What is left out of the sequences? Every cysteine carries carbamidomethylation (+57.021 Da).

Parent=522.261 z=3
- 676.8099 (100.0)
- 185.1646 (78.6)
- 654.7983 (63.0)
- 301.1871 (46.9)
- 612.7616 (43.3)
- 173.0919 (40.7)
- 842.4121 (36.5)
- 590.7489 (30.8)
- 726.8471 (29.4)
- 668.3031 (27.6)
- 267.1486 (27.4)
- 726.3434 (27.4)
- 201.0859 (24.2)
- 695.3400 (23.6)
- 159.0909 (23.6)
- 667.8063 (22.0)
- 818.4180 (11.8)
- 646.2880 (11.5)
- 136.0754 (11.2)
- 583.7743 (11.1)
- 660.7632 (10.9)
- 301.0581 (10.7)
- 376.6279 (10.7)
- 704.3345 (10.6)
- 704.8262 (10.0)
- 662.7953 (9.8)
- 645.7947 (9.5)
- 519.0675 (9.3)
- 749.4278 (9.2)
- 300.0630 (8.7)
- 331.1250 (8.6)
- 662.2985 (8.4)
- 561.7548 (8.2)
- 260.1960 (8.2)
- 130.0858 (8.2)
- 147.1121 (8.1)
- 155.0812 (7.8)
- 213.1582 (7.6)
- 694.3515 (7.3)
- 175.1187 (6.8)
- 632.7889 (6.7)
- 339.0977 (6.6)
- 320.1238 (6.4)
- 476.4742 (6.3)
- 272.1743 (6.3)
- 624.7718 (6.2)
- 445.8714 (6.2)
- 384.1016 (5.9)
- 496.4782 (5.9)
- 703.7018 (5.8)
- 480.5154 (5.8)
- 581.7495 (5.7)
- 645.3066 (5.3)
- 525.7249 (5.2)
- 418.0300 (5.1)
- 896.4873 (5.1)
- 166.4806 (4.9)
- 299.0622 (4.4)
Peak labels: nothing assigned
Proposed peptide: no reliable match

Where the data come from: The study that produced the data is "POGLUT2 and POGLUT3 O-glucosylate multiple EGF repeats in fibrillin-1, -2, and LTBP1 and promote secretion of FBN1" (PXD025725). Sample origin: Homo sapiens. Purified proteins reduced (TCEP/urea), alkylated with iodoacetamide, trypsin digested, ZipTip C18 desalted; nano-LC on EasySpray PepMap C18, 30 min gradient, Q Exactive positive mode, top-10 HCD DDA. Recorded for this sample: strain: HEK293T; material: recombinant protein purified from conditioned medium; genotype: wild type; protein: FBN2 C-terminal fragment. Peptides were generated by digestion with trypsin. Data were collected with HCD fragmentation on Q Exactive.